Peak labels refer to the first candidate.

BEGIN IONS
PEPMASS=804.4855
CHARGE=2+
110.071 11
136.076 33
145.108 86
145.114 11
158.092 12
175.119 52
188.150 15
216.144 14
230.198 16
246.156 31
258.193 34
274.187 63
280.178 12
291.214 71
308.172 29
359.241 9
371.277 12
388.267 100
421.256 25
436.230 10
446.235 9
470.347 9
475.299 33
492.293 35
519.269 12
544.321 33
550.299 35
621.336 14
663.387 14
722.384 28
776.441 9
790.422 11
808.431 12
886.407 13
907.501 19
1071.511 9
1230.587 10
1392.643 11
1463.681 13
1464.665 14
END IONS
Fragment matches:
y1: 291.214
y2: 388.267
y3: 475.299
b1: 308.172
b2: 421.256
b3: 492.293
b6: 808.431
b7: 907.501
y1-NH3: 274.187
b6-H2O: 790.422
a1: 280.178
immonium Y: 136.076
tag ion: 145.108
Possible sequences:
#1 [iTRAQ4plex]-YLATSQVLLSPK[iTRAQ4plex]: 0.99
Theoretical neutral mass: 1606.9538 Da
Mass error: +1.7 ppm
Cleavages seen: 8 of 11
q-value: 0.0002
Protein: Immunoglobulin heavy constant mu (Ighm, P01872)
Taxon: Mus musculus

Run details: Sampled organism(s): Mus musculus. Experimental condition: material: sperm; itraq mix: Cmtm4 knockout and wild type. The enzyme used for digestion was trypsin. Acquisition was done on Q Exactive.